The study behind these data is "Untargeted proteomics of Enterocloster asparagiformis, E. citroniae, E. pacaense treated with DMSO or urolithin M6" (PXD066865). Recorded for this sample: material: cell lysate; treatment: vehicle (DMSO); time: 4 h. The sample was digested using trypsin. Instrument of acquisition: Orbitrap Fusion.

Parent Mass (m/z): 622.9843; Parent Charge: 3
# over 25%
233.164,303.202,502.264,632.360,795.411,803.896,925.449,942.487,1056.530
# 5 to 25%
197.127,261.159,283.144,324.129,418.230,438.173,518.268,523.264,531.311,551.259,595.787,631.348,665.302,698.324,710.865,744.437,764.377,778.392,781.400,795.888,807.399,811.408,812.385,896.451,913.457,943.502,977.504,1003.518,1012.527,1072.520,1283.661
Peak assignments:
303.202	y3 +GVK
418.230	y4 +D
531.311	y5 +I
632.360	y6 +T
942.487	y8 +FY
1056.530	y9 +N
1283.661	y11 +NI
710.865	y12²⁺ +H
803.896	y14²⁺ +AD
261.159	b2 +FI
698.324	b6
811.408	b7 +I
925.449	b8 +N
1072.520	b9 +F
778.392	y7-NH3
233.164	a2
324.129	ADH internal
438.173	ADHN internal
Peptide candidates:
1) FIADHNINFYTIDGVK - 99%
Molecular formula: C87H127N21O25
Backbone bonds with an ion: 11 of 15
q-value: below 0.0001
Precursor neutral mass: 1865.931 Da
Residues whose order the peaks leave open: F1-I2, A3-D4, G14-K16